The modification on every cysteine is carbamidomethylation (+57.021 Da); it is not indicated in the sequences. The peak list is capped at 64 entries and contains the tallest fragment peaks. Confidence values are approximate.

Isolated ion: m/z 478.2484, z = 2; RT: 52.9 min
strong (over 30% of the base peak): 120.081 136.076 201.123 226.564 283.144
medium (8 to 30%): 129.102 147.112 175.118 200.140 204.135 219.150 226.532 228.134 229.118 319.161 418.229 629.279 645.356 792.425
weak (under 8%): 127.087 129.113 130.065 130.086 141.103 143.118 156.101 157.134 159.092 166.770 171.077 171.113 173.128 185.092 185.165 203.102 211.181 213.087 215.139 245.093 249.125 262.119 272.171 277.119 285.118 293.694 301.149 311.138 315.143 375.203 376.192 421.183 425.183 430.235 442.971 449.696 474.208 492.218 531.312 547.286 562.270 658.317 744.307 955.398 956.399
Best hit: YFNIVDGK [secure]
Molecular formula: C45H66N10O13 | Calculated mass: 954.4811 Da | Precursor error: +1.2 ppm | Intensity explained: 56% | Bonds covered: 7 of 7 | Taxon: Fervidobacterium pennivorans
Identified fragments: 120.08 [imm(F)], 129.10 [y1-H2O], 130.09 [y1-NH3], 136.08 [imm(Y)], 147.11 [y1], 200.14 [NI-CO internal], 204.14 [y2], 228.13 [NI internal], 262.12 [FN internal], 283.14 [a2], 301.15 [y3-H2O], 311.14 [b2], 319.16 [y3], 375.20 [FNI internal], 418.23 [y4], 425.18 [b3], 531.31 [y5], 645.36 [y6], 792.43 [y7]

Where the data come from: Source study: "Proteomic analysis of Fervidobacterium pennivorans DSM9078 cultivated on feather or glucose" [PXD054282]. Species sampled: Fervidobacterium pennivorans DSM 9078. Conditions of this sample: strain: DSM 9078; genome: CP003260. Enzyme: trypsin. Mass spectrometer used: Orbitrap Exploris 480.